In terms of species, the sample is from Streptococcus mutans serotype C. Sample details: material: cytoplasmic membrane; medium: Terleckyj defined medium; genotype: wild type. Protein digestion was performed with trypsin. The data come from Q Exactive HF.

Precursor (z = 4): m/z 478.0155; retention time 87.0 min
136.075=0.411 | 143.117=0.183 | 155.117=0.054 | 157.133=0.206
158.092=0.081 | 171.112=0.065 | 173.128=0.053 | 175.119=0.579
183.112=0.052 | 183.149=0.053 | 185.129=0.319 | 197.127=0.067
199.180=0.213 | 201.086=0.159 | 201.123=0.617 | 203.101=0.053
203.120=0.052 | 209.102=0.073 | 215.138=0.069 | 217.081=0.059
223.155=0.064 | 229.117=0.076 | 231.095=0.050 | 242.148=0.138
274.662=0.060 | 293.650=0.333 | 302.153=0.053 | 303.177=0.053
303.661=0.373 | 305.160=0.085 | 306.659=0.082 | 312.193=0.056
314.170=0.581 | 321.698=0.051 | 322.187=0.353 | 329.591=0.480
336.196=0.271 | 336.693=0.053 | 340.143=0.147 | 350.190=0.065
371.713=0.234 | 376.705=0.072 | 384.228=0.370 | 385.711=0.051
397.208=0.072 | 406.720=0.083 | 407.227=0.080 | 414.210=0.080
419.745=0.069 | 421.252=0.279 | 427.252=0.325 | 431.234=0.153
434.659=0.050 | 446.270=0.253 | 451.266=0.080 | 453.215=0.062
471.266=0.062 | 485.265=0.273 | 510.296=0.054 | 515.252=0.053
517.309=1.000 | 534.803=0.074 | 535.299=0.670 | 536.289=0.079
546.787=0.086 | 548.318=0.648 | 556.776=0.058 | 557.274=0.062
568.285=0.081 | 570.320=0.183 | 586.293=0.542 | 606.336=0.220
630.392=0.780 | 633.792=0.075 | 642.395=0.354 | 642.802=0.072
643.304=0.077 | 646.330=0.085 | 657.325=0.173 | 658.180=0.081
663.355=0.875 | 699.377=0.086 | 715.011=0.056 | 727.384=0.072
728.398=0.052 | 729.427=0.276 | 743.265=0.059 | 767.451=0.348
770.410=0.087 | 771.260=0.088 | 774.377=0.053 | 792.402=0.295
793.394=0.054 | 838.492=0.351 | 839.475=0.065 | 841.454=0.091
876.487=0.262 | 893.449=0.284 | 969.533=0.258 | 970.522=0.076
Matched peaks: 175.119 is y1; 446.270 is y4; 517.309 is y5; 630.392 is y6; 767.451 is y7; 384.228 is y7^2+; 838.492 is y8; 419.745 is y8^2+; 969.533 is y9; 485.265 is y9^2+; 534.803 is y10^2+; 570.320 is y11^2+; 471.266 is b4; 586.293 is b5; 293.650 is b5^2+; 699.377 is b6; 350.190 is b6^2+; 770.410 is b7; 385.711 is b7^2+; 841.454 is b8; 536.289 is b10^2+; 158.092 is y1-17; 183.112 is b2-17; 568.285 is b5-18; 376.705 is b7-18^2+; 242.148 is AAV internal; 302.153 is AVM internal; 340.143 is MAH internal
Match: AKRDDLAAVMAHLAASLR
ID confidence: confident, 99%
Competing matches: -
Modified residues: none | Molecular formula: C81H141N27O24S | Precursor mass error: -1.8 ppm | Matched intensity: 35% | Bond coverage: 12 of 17 | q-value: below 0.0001 | Source protein: Methionine--tRNA ligase (metG, A0AAX1K2M5) | Position in protein: 450-467
Likely also present: IAELITEGANVFR (3+), giving 185.129 is b2; 314.170 is b3; 322.187 is y2; 421.252 is y3; 427.252 is b4; 535.299 is y4; 606.336 is y5; 663.355 is y6; 792.402 is y7; 893.449 is y8